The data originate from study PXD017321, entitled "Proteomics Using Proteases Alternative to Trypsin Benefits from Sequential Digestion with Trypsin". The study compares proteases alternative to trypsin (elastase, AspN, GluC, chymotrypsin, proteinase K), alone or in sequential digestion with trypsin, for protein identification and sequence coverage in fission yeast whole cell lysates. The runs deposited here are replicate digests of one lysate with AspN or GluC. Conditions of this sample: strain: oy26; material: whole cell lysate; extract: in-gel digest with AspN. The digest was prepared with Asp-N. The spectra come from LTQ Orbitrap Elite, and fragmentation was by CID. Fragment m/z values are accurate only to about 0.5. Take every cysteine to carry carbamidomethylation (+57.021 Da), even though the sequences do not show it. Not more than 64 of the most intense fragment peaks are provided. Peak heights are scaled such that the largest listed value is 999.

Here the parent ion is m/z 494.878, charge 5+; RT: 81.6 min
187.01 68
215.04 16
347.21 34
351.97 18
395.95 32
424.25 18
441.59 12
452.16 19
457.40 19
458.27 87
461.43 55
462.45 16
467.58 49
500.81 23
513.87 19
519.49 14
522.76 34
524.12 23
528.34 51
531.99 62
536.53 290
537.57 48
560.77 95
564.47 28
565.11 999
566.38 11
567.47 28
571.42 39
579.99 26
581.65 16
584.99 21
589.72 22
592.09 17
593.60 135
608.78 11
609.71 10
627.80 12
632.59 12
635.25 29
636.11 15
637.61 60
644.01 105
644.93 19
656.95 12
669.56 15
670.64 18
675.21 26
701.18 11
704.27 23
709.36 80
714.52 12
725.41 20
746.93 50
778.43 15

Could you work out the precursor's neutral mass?
The neutral mass is 2469.354 Da, from (m/z − 1.00728) × 5.

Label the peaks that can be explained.
187.01 = a2+, 347.21 = y3+, 458.27 = b7++, 500.81 = y9++, 522.76 = b8++, 536.53 = y10++, 565.11 = y15+++, 579.99 = b9++, 644.01 = b10++

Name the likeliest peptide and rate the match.
1. DVYRLMHENKIAGRIVLDLSK: 0.99

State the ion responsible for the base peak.
m/z 565.11, ion y15+++, the last 15 residues (HENKIAGRIVLDLSK), charge 3+.

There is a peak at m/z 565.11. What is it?
m/z 565.11 corresponds to y15+++, i.e. the last 15 residues (HENKIAGRIVLDLSK), charge 3+.